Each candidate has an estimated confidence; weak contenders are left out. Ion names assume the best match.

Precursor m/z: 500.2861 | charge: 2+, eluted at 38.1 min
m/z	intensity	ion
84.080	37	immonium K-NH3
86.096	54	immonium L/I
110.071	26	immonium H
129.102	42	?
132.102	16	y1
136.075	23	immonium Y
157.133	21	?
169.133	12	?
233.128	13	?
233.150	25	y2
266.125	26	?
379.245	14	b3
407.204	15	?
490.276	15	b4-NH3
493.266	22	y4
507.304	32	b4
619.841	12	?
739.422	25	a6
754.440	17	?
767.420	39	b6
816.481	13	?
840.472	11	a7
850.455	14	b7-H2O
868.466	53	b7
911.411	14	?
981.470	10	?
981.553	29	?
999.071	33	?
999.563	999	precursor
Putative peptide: KIHQPYTL
Posterior probability: 99%
Runners-up: none close
Calculated mass: 998.5549 Da
Matched intensity: 85%
Taxon: Homo sapiens
Order not shown by the fragments: K1-H3, P5-Y6

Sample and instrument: Organism(s): Homo sapiens. No protease was added before measurement. MS instrument: Orbitrap Fusion.